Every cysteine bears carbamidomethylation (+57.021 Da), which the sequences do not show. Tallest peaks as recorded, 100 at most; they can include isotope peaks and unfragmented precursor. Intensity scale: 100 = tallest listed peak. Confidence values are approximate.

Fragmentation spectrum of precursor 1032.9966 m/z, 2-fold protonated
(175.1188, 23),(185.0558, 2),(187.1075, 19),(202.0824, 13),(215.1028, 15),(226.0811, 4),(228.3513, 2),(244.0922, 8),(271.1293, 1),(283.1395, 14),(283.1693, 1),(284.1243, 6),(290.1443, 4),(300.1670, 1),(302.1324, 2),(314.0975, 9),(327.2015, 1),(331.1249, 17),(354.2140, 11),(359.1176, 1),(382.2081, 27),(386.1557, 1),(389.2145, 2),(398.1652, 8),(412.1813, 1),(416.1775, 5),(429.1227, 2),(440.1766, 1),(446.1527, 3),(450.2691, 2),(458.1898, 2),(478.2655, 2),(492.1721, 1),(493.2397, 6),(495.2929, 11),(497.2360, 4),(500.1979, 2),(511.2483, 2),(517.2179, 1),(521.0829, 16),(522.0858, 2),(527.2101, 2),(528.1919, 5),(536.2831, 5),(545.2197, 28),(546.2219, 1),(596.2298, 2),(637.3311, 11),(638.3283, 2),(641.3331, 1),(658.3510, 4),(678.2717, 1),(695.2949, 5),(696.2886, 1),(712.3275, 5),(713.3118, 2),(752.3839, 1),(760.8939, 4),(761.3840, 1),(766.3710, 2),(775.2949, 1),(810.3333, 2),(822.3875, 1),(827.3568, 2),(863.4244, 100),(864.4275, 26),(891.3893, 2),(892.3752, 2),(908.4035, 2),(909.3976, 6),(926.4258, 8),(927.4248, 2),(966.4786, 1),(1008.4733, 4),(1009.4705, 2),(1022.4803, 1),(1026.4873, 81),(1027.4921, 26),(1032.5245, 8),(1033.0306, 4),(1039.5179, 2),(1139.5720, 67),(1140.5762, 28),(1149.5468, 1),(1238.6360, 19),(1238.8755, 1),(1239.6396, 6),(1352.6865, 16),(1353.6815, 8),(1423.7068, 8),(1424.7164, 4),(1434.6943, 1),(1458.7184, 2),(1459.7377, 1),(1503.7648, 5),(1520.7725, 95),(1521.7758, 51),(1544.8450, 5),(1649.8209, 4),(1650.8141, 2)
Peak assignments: 175.12 is y1, 290.14 is y2, 389.21 is y3, 536.28 is y4, 637.33 is y5, 766.37 is y6, 863.42 is y7, 1026.49 is y8, 1139.57 is y9, 1238.64 is y10, 1352.69 is y11, 1423.71 is y12, 1520.77 is y13, 760.89 is y13^2+, 1649.82 is y14, 215.10 is b2, 302.13 is b3, 416.18 is b4, 545.22 is b5, 713.31 is b7, 827.36 is b8, 926.43 is b9, 1008.47 is y8-H2O, 752.38 is y13-NH3^2+, 966.48 is y17-H2O^2+, 284.12 is b3-H2O, 398.17 is b4-H2O, 527.21 is b5-H2O, 528.19 is b5-NH3, 695.29 is b7-H2O, 696.29 is b7-NH3, 810.33 is b8-NH3, 908.40 is b9-H2O, 909.40 is b9-NH3, 1022.48 is b10-NH3, 187.11 is a2, 202.08 is internal SN, 226.08 is internal NE-H2O, 244.09 is internal NE, 283.14 is internal PAN, 327.20 is internal NVI, 331.12 is internal SNE, 382.21 is internal PANV, 412.18 is internal NEPA, 495.29 is internal PANVI, 658.35 is internal PANVIY, 546.22 is b5 isotope, 864.43 is y7 isotope, 927.42 is b9 isotope, 1009.47 is y8-H2O isotope, 1027.49 is y8 isotope, 1140.58 is y9 isotope, 1239.64 is y10 isotope, 1353.68 is y11 isotope, 1424.72 is y12 isotope, 1521.78 is y13 isotope, 1650.81 is y14 isotope
Call: DVSNEPANVIYPETFVDR (99%)
Calculated monoisotopic mass: 2063.9800 Da; Precursor mass error: -0.7 ppm; Share of listed intensity explained: 87%; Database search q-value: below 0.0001; Source protein: Probable cytosol aminopeptidase (pepA, A0A0H3C759); Organism: Caulobacter vibrioides; Measured neutral mass: 2063.979 Da; Residues whose order the peaks leave open: D1-V2

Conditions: In terms of species, the sample is from Caulobacter vibrioides. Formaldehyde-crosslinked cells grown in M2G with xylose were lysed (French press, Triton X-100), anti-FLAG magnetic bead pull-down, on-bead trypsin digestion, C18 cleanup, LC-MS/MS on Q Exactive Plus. Sample conditions: strain: NA1000 derivative; material: cells; extract: anti-FLAG co-immunoprecipitation after formaldehyde crosslinking. Protease used: trypsin. Fragment spectra were generated by HCD and measured on Q Exactive Plus.